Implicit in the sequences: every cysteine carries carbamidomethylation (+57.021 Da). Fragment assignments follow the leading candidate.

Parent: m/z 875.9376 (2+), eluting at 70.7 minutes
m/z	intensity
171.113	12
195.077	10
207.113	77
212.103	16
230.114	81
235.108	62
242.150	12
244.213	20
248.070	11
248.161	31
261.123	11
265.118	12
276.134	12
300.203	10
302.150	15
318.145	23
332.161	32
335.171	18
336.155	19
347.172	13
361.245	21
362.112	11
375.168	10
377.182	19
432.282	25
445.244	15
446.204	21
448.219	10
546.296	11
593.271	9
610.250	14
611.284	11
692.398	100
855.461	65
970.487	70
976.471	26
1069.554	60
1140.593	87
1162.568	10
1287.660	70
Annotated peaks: 248.161 (y2 +TK); 361.245 (y3 +L); 432.282 (y4 +A); 692.398 (y6 +PY); 855.461 (y7 +Y); 970.487 (y8 +D); 1069.554 (y9 +V); 1140.593 (y10 +A); 1287.660 (y11 +F); 235.108 (b2 +AY); 336.155 (b3 +T); 611.284 (b5 +QF); 318.145 (b3-H2O); 446.204 (b4-H2O); 593.271 (b5-H2O); 207.113 (a2); 171.113 (internal AV); 212.103 (internal TQ-H2O); 230.114 (internal TQ); 261.123 (internal YP); 265.118 (internal YT); 276.134 (internal QF); 332.161 (internal PYA); 347.172 (internal QFA); 377.182 (internal TQF); 445.244 (internal PYAL); 448.219 (internal TQFA); 546.296 (internal PYALT)
Candidate peptides:
1. AYTQFAVDYPYALTK (0.99)
Modifications: none
Molecular formula: C84H119N17O24
Share of listed intensity explained: 86%
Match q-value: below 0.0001
From protein: Rho GTPase activating protein, putative (EHI_187110, C4LVS8)

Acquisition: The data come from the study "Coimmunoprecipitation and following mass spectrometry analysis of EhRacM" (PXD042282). Sample from Entamoeba histolytica HM-1:IMSS. Conditions of this sample: strain: HM-1:IMSS; material: trophozoites; genotype: HA-EhRacM overexpression; treatment: DSP crosslinking; medium: BIS medium; extract: anti-HA co-immunoprecipitation eluate. The peptides result from digestion with trypsin. Measurements were performed with Orbitrap Fusion Lumos as the instrument.